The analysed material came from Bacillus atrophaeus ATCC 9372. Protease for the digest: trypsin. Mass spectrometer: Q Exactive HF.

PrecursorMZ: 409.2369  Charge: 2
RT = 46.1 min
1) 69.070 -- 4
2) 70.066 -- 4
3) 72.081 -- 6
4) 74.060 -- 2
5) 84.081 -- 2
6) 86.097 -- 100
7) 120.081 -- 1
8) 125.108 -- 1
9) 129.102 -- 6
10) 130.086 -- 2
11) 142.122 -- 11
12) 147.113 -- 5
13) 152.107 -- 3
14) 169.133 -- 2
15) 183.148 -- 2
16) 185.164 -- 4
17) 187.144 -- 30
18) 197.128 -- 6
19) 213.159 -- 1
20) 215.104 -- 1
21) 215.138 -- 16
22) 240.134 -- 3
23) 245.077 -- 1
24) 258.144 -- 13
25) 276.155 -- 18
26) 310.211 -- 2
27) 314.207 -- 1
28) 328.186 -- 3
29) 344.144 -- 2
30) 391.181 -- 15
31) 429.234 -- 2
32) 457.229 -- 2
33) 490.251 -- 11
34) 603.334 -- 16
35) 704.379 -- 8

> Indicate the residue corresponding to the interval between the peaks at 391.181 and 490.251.
Spacing 99.070 -> valine (V), residue mass 99.068.

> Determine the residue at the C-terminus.
The residue is lysine (K).

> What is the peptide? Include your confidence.
ITLVDEK, probability 0.99

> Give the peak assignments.
72.081 (imm. V); 74.060 (imm. T); 84.081 (imm. K-NH3); 86.097 (imm. L/I); 129.102 (y1-H2O+); 130.086 (y1-NH3+); 147.113 (y1+); 185.164 (LV-CO internal); 187.144 (a2+); 197.128 (b2-H2O+); 213.159 (LV internal); 215.104 (VD internal); 215.138 (b2+); 245.077 (DE internal); 258.144 (y2-H2O+); 276.155 (y2+); 310.211 (b3-H2O+); 314.207 (TLV internal); 328.186 (LVD internal); 344.144 (VDE internal); 391.181 (y3+); 429.234 (TLVD internal); 457.229 (LVDE internal); 490.251 (y4+); 603.334 (y5+); 704.379 (y6+)

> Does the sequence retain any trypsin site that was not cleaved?
Zero.

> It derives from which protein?
Oxalate decarboxylase (BATR1942_14555, A0ABN3ZFJ5), residues 112 to 118.

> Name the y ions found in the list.
y1, y2, y3, y4, y5 and y6.